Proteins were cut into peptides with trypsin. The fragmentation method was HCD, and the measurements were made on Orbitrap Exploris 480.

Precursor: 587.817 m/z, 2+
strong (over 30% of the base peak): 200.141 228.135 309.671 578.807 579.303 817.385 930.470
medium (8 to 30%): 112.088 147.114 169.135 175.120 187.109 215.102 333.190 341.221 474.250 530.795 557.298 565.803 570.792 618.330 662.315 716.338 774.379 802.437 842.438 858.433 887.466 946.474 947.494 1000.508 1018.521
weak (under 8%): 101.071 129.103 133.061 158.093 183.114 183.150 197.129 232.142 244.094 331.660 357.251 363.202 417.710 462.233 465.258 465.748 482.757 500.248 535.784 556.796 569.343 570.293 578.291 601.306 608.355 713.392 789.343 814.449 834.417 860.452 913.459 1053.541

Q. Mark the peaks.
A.
  175.120 y1 +R
  232.142 y2 +G
  333.190 y3 +T
  462.233 y4 +E
  618.330 y5 +R
  309.671 y5++
  834.417 y7 +TD
  417.710 y7++
  947.494 y8 +I
  474.250 y8++
  530.795 y9++ +L
  228.135 b2 +NL
  341.221 b3 +I
  557.298 b5 +TD
  713.392 b6 +R
  842.438 b7 +E
  1000.508 b9 +TG
  158.093 y1-NH3
  601.306 y5-NH3
  716.338 y6-NH3
  817.385 y7-NH3
  930.470 y8-NH3
  200.141 a2
  814.449 a7
  578.807 parent-H2O++
  579.303 parent-NH3++
  112.088 immonium R-NH3

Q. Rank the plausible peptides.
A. NLITDRETGR
How sure: 0.99